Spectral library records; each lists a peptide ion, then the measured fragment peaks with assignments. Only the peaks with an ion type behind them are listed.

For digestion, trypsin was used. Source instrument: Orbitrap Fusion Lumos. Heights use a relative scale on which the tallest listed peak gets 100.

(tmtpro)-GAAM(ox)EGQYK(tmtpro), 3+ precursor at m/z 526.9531
    (136.076 82%) [immonium Y]
    (305.215 31%) [whole tag]
    (433.273 13%) [b(2)+]
    (451.320 100%) [y(1)+]
    (504.309 24%) [b(3)+]
    (614.382 13%) [y(2)+]
    (651.351 8%) [b(4)+]
    (742.437 7%) [y(3)+]
Confidence: 0.99

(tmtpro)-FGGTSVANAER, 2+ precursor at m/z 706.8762
    (175.118 77%) [y(1)+]
    (305.214 36%) [whole tag]
    (358.170 16%) [y(3)-NH3+]
    (375.197 16%) [y(3)+]
    (424.288 23%) [a(1)+]
    (452.284 50%) [b(1)+]
    (472.214 27%) [y(4)-NH3+]
    (489.238 17%) [y(4)+]
    (509.302 17%) [b(2)+]
    (560.278 22%) [y(5)+]
    (667.374 21%) [b(4)+]
    (697.867 24%) [prec-H2O++]
    (736.394 30%) [b(5)-H2O+]
    (746.379 21%) [y(7)+]
    (754.406 61%) [b(5)+]
    (825.474 18%) [a(6)+]
    (853.474 42%) [b(6)+]
    (924.512 34%) [b(7)+]
    (961.465 100%) [y(10)+]
    (1038.545 22%) [b(8)+]
    (1109.596 20%) [b(9)+]
Confidence: 0.99